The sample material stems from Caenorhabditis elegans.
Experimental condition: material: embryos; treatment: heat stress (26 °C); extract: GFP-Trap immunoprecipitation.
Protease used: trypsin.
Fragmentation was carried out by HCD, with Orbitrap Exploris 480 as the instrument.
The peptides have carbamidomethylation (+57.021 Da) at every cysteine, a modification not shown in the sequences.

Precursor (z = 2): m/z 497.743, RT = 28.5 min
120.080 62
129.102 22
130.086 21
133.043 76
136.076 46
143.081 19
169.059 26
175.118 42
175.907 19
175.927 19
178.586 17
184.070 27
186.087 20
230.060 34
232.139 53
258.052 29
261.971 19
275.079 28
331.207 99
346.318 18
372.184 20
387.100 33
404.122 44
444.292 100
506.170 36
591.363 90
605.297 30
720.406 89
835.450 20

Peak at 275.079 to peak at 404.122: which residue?
Delta = 129.043; match: glutamate (E) (residue mass 129.043).

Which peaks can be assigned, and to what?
[(175.118, "y1"), (232.139, "y2"), (331.207, "y3"), (444.292, "y4"), (591.363, "y5"), (720.406, "y6"), (275.079, "b2"), (404.122, "b3"), (258.052, "b2-NH3"), (387.100, "b3-NH3"), (133.043, "a1"), (120.080, "imm. F")]

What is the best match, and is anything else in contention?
{"CNEFIVGR": "99%"}

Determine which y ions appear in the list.
y1, y2, y3, y4, y5 and y6.